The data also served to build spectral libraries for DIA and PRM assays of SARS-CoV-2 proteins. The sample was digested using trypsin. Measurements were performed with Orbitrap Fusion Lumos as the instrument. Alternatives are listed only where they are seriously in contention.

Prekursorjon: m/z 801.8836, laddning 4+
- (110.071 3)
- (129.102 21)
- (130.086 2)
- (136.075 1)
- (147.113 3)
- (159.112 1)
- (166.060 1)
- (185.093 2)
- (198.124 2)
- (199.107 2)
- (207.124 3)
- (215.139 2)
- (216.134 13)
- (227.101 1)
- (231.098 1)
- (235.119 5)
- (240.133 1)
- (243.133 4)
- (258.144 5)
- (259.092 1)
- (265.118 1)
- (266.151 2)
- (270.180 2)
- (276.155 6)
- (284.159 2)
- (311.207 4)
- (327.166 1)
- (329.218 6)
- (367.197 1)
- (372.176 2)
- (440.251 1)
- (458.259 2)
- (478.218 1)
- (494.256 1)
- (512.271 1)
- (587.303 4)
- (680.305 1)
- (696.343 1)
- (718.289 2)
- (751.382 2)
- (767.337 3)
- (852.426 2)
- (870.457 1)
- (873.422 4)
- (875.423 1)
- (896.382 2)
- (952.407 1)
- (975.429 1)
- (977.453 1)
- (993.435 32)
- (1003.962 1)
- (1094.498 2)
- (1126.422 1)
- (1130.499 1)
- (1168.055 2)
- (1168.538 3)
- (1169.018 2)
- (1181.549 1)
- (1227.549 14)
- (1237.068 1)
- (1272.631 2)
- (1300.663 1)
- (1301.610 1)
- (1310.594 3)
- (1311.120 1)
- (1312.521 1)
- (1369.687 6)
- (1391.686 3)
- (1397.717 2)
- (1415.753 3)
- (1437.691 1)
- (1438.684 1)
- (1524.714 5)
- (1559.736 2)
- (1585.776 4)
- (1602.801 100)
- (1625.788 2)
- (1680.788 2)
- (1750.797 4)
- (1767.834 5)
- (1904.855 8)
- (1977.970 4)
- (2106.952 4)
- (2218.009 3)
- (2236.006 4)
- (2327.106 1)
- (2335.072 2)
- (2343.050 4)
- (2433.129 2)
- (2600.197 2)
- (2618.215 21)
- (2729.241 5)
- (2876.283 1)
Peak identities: 110.07 = imm. H, 129.10 = y1-H2O, 130.09 = y1-NH3, 147.11 = y1, 185.09 = int. PS, 198.12 = b2-H2O, 199.11 = b2-NH3, 207.12 = int. PH-CO, 215.14 = int. IE-CO, 216.13 = b2, 227.10 = int. EP, 231.10 = y4-NH3++, 235.12 = int. PH, 243.13 = int. IE, 258.14 = y2-H2O, 259.09 = int. EE, 266.15 = int. PSV-H2O, 276.16 = y2, 284.16 = int. PSV, 311.21 = b3-H2O, 329.22 = b3, 372.18 = int. IEE, 440.25 = b4-H2O, 458.26 = b4, 478.22 = y4, 512.27 = int. PSVVE, 587.30 = b5, 680.31 = y6, 767.34 = y7, 870.46 = b8, 873.42 = y24+++, 875.42 = b16-H2O++, 896.38 = y8, 975.43 = y9-H2O, 993.44 = y9, 1130.50 = y10, 1227.55 = y11, 1300.66 = b12, 1437.69 = y13, 1438.68 = y13 M+1, 1524.71 = y14, 1680.79 = b15, 1750.80 = b16-NH3, 1767.83 = b16, 1904.86 = y17, 1977.97 = b18, 2106.95 = y19, 2218.01 = y20-H2O, 2236.01 = y20, 2335.07 = y21, 2600.20 = y24-H2O, 2618.22 = y24, 2729.24 = y25-H2O, 2876.28 = y26
Peptide call: SKIEEPSVVETTHQDSPLPHPESTTSDEK
Probability correct: 99%
Modified residues: none
Calculated mass: 3203.5106 Da
Error: -1.7 ppm
Intensity explained: 58%
Backbone bonds with an ion: 19 of 28
Precursor neutral mass: 3203.505 Da